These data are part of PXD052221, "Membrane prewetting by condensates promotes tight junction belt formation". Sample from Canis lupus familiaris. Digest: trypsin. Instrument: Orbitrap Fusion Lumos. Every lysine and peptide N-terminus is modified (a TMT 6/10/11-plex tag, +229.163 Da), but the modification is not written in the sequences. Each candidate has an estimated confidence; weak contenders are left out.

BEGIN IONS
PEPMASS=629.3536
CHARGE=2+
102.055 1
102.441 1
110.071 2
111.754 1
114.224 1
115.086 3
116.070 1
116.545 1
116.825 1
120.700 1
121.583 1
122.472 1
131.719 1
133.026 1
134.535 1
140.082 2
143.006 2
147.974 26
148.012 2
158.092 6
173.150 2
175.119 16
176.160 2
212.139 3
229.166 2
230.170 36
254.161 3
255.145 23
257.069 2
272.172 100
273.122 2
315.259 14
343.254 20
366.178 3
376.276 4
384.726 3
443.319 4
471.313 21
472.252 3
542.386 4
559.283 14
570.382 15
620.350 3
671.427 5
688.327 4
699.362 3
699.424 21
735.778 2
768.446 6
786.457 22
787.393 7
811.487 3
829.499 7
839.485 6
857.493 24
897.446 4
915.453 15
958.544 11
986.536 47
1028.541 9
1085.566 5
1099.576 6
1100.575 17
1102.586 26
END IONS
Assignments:
175.119 → y1 +R
272.172 → y2 +P
472.252 → y4 +AE
559.283 → y5 +S
688.327 → y6 +E
787.393 → y7 +V
915.453 → y8 +Q
343.254 → b1 +L
471.313 → b2 +Q
570.382 → b3 +V
699.424 → b4 +E
786.457 → b5 +S
857.493 → b6 +A
986.536 → b7 +E
158.092 → y1-NH3
254.161 → y2-H2O
255.145 → y2-NH3
897.446 → y8-H2O
768.446 → b5-H2O
839.485 → b6-H2O
315.259 → a1
443.319 → a2
542.386 → a3
671.427 → a4
829.499 → a6
958.544 → a7
620.350 → precursor-H2O 2+
102.055 → E immonium
230.170 → whole tag
Putative peptide: LQVESAEPR, 99%
PTMs: only the fixed ones
Elemental formula: C51[13C]4H93N14[15N]O18
Calculated mass: 1256.6928 Da
Mass error: -0.1 ppm
Explained intensity: 76%
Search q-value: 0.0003
Measured neutral mass: 1256.693 Da